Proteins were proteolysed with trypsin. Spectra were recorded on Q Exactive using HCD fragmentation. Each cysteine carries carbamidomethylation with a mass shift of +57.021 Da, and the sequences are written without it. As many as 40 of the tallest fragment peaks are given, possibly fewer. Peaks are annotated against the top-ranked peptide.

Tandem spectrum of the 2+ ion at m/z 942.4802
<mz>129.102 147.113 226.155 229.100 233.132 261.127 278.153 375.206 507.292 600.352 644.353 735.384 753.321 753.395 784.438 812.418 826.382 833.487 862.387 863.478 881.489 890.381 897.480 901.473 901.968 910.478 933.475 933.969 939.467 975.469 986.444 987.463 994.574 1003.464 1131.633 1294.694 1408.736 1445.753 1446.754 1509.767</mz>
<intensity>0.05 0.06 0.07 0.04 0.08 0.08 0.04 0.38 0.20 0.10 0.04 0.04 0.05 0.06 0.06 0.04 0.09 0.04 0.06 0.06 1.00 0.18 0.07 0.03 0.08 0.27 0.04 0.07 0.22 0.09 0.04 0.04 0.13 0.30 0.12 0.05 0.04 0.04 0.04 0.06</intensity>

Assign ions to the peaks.
y1 +K 147.113; y2 +M 278.153; y3 +P 375.206; y5 +PK 600.352; y7 +PS 784.438; y8 +P 881.489; y9 +L 994.574; y10 +H 1131.633; y11 +Y 1294.694; y12 +N 1408.736; y14++ +NT 812.418; b2 +M[Oxidation]L 261.127; b6 753.321; b7 +H 890.381; b8 +L 1003.464; y1-H2O 129.102; y8-H2O 863.478; b7-CH4SO 826.382; b8-CH4SO 939.467; b8-NH3 986.444; b13-CH4SO 1445.753; a2 233.132; a7 862.387; a8 975.469; prec-CH4SO++ 910.478; prec-H2O++ 933.475; prec-NH3++ 933.969; internal PK 226.155; internal PM 229.100; internal PPSPK 507.292; b13-CH4SO iso1 1446.754

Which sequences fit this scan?
M[Oxidation]LNTNYHLPPSPKPMK [99%]

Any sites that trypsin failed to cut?
Count: 0.

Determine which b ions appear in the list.
b2, b6, b7 and b8.